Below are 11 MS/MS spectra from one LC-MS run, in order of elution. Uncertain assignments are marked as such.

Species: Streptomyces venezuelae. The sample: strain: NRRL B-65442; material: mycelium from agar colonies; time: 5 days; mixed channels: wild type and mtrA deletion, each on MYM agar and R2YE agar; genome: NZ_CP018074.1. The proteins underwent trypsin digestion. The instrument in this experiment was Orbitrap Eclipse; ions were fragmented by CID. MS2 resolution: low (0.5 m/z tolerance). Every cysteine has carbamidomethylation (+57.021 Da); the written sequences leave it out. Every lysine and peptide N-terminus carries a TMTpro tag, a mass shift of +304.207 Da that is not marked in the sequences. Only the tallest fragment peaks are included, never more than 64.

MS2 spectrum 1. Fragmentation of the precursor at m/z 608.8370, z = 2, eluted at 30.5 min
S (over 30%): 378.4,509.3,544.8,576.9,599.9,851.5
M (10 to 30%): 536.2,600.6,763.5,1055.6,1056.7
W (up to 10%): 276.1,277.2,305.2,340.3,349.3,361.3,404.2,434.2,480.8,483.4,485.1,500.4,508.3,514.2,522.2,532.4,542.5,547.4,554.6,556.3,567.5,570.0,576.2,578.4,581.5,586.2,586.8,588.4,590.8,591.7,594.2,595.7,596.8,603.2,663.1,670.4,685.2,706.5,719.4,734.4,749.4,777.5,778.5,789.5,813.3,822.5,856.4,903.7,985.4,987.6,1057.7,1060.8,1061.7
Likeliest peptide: unassigned

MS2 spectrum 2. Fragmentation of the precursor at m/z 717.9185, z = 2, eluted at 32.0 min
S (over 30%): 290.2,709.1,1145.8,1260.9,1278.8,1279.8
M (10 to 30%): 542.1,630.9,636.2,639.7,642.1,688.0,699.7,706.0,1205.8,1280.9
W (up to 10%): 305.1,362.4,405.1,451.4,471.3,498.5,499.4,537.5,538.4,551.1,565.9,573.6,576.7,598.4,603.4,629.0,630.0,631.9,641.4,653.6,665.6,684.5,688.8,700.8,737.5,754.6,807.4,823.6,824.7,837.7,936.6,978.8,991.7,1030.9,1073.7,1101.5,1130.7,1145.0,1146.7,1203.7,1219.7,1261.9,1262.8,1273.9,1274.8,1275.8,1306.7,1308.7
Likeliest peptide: GHVKDDR, 0.75
Assigned peaks: 290.2 -> y_2; 362.4 -> b_1; 405.1 -> y_3; 499.4 -> b_2; 537.5 -> y_6++; 598.4 -> b_3; 630.9 -> b_6++; 709.1 -> parent-H2O++; 837.7 -> y_4; 936.6 -> y_5; 1030.9 -> b_4; 1073.7 -> y_6; 1145.8 -> b_5; 1146.7 -> b_5 isotope; 1260.9 -> b_6; 1261.9 -> b_6 isotope

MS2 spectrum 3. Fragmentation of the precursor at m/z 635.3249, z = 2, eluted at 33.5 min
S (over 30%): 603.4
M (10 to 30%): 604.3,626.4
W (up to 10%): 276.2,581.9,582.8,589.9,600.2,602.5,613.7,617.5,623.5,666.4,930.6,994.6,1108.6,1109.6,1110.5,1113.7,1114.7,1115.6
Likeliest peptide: M[Oxidation]VDAQETR, 0.40
Assigned peaks: 276.2 -> y_2; 626.4 -> parent-H2O++; 666.4 -> b_3; 994.6 -> b_6

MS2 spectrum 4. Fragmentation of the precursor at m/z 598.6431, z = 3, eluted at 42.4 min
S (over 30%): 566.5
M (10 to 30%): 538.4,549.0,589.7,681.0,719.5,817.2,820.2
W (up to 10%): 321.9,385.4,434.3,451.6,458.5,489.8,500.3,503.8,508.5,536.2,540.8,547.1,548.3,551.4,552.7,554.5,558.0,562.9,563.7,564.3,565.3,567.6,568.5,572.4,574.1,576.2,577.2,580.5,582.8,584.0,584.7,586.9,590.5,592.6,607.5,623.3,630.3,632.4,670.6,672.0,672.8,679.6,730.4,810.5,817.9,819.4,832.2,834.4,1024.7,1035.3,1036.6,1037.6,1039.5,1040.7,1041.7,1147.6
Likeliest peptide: EGRPSEDAVLTCR, 0.85
Calculated monoisotopic mass: 1792.9062 Da | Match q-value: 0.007
Assigned peaks: 434.3 -> b_1; 538.4 -> b_7++; 549.0 -> y_4; 623.3 -> b_9++; 681.0 -> y_12++; 719.5 -> y_6; 810.5 -> b_12++; 834.4 -> y_7; 1147.6 -> y_10

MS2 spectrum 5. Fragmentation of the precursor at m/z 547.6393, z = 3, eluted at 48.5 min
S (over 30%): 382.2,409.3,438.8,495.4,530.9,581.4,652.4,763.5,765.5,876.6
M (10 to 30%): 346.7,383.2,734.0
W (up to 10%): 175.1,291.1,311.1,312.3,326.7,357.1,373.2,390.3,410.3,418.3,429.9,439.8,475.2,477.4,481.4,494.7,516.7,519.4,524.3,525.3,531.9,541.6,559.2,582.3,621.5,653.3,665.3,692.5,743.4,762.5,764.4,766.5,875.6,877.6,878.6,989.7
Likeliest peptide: no reliable match

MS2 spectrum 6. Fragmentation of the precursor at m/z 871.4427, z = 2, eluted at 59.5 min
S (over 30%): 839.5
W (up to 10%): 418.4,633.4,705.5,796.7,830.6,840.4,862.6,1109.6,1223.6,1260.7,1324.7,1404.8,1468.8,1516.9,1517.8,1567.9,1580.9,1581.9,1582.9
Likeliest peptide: LTGEQM[Oxidation]EVMEVR, 0.90
Calculated monoisotopic mass: 1740.8711 Da | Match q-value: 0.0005
Assigned peaks: 418.4 -> b_1; 633.4 -> y_5; 705.5 -> b_4; 862.6 -> parent-H2O++; 1109.6 -> b_7; 1223.6 -> y_10; 1324.7 -> y_11; 1468.8 -> b_10; 1567.9 -> b_11

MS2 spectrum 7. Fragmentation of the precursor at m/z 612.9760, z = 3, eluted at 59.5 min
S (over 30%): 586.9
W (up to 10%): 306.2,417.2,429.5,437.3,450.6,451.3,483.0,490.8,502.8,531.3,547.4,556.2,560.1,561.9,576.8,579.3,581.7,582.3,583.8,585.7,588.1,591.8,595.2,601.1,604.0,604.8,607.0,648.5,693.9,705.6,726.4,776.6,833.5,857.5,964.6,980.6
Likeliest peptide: ELTGAGM[Oxidation]MDCK, 0.80; alternatively ELTGAGMM[Oxidation]DCK, 0.20
Same sequence; the site is what is uncertain.
Assigned peaks (first sequence): 451.3 -> y_1; 490.8 -> b_7++; 502.8 -> y_5++; 531.3 -> y_6++; 547.4 -> b_2; 595.2 -> y_8++; 604.8 -> b_9-H2O++; 607.0 -> parent-H2O+++; 648.5 -> b_3; 726.4 -> y_3; 776.6 -> b_5; 833.5 -> b_6

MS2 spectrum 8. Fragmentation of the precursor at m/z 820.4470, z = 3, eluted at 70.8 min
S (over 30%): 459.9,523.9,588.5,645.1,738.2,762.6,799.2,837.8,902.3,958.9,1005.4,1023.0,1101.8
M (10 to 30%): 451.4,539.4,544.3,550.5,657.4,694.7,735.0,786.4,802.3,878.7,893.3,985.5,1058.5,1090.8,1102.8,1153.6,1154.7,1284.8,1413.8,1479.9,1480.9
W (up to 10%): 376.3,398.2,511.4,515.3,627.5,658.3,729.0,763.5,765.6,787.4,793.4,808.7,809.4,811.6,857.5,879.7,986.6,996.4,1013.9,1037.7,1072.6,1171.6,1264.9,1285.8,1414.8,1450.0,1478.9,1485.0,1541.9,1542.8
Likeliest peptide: no peptide assigned

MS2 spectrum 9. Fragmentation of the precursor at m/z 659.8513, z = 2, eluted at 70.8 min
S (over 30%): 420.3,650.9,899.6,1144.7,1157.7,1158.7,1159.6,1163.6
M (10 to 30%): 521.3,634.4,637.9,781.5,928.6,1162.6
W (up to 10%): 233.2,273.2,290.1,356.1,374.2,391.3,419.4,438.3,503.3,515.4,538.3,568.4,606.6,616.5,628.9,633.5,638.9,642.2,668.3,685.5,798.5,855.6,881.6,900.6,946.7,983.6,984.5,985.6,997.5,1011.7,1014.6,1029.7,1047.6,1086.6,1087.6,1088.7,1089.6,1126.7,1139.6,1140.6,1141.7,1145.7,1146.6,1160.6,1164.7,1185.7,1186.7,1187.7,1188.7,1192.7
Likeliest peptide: DTIFFTDR, 0.98
Calculated monoisotopic mass: 1317.6890 Da | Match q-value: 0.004
Assigned peaks: 273.2 -> y_2-NH3; 374.2 -> y_3-NH3; 391.3 -> y_3; 420.3 -> b_1; 521.3 -> b_2 or y_4-NH3; 538.3 -> y_4; 606.6 -> a_3; 616.5 -> b_3-H2O; 634.4 -> b_3; 650.9 -> parent-H2O++; 685.5 -> y_5; 781.5 -> b_4; 798.5 -> y_6; 881.6 -> y_7-H2O; 899.6 -> y_7; 928.6 -> b_5; 1011.7 -> b_6-H2O; 1029.7 -> b_6; 1126.7 -> b_7-H2O; 1144.7 -> b_7; 1145.7 -> b_7 isotope

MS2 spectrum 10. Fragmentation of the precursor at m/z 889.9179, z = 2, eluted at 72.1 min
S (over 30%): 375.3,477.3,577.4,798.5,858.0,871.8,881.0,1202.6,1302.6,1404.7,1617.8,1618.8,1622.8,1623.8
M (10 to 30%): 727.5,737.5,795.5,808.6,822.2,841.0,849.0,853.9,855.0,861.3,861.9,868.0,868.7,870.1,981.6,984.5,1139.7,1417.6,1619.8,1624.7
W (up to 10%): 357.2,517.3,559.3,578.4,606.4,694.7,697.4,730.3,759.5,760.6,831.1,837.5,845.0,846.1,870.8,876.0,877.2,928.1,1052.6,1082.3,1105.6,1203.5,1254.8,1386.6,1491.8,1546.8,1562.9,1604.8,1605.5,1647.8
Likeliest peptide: no confident match

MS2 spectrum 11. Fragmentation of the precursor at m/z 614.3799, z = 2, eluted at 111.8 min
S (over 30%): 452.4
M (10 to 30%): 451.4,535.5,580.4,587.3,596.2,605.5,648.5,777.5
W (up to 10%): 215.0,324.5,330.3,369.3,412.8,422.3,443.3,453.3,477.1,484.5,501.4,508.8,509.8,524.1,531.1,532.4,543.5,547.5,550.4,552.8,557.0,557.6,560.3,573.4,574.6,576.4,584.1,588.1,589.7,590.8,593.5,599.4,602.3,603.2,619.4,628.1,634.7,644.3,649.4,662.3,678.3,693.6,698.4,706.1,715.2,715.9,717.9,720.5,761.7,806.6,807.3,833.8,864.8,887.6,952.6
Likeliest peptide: unidentified